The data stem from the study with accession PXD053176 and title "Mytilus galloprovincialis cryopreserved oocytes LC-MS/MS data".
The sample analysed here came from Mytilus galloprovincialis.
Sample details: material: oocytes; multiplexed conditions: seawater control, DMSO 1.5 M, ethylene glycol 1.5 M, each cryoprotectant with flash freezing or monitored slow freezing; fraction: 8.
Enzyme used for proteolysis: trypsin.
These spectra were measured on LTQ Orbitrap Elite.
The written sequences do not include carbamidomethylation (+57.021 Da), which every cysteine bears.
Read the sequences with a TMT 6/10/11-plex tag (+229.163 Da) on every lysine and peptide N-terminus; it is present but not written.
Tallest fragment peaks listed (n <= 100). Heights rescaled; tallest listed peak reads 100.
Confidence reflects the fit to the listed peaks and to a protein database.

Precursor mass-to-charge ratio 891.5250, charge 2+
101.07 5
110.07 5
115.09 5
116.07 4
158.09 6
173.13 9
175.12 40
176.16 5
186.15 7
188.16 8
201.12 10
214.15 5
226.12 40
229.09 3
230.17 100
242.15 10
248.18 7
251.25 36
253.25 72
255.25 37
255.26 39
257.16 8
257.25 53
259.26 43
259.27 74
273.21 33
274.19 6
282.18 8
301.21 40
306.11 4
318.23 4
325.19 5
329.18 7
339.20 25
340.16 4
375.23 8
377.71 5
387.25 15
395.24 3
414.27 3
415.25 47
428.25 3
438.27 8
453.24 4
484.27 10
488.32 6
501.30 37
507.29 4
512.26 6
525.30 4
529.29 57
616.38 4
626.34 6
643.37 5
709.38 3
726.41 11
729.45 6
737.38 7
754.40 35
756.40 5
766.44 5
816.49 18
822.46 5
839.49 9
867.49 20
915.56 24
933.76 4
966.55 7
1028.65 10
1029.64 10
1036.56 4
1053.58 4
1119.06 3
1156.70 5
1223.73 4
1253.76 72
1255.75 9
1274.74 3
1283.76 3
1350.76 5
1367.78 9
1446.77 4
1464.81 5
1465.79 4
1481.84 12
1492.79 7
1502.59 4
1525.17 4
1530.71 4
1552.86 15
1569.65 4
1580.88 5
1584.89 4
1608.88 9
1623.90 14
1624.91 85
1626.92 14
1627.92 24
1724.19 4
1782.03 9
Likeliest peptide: ANNPQIVSLQLTVR (0.99)
Modifications: only the fixed ones; Intensity explained: 49%; Backbone bonds with an ion: 13 of 13; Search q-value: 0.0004; From protein: Ig-like domain-containing protein (MGAL_10B033035, A0A8B6EE65); Protein positions: 207-220; Protein's organism: Mytilus galloprovincialis; Order not fixed by the main ion series: none
Fragment matches:
whole tag: 230.17
y11: 1253.76
b3: 529.29
b2: 415.25
y1: 175.12
b1: 301.21
a3: 501.30
b5: 754.40
a1: 273.21
PQI internal: 339.20
y8: 915.56
b6: 867.49
y7: 816.49
a2: 387.25
y13: 1481.84
a5: 726.41
y9: 1028.65
a6: 839.49
y12: 1367.78
parent: 1782.03
y2-NH3: 257.16
PQIV internal: 438.27
y3: 375.23
b7: 966.55
SLQ internal: 329.18
b5-NH3: 737.38
b4: 626.34
y4: 488.32
y2: 274.19
y1-NH3: 158.09
y6: 729.45
b3-NH3: 512.26
y12-NH3: 1350.76
y10: 1156.70
imm. Q: 101.07
y13-NH3: 1464.81
b8: 1053.58
NPQI internal: 453.24
PQIVS internal: 525.30
y5: 616.38
b8-NH3: 1036.56
NPQ internal: 340.16
QIVS internal: 428.25